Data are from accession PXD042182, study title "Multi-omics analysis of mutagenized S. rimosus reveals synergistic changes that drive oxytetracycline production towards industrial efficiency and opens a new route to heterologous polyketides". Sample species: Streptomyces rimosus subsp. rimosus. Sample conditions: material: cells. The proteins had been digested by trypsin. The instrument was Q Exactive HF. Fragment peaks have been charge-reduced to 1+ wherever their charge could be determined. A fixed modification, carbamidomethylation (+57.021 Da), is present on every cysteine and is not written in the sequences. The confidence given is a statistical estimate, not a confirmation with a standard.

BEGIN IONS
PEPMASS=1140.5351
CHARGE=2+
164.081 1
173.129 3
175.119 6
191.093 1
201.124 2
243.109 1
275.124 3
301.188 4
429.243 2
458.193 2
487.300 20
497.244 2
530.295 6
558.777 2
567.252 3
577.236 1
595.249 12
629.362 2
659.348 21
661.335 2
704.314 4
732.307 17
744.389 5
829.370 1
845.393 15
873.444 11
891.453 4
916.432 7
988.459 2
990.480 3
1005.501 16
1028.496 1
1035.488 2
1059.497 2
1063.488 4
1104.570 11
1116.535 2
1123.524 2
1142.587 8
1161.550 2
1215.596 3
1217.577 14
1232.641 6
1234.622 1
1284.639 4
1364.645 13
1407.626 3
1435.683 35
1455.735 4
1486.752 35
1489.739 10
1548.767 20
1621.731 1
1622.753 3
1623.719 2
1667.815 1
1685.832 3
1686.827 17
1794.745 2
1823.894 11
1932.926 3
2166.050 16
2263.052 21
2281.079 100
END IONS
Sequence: N[Deamidated]GEGVHHIAFGTADVDGDAGAIR, 0.75
Observed mass: 2279.056 Da
Peak annotations: 175.119: y1, 458.193: b5, 487.300: y5, 567.252: a6, 577.236: b6-H2O, 595.249: b6, 659.348: y7, 704.314: b14^2, 732.307: b7, 845.393: b8, 873.444: y9, 916.432: b9, 988.459: y10, 1059.497: y11, 1063.488: b10, 1217.577: y13, 1364.645: y14, 1407.626: b14, 1435.683: y15, 1548.767: y16, 1621.731: b16, 1667.815: y17-H2O, 1685.832: y17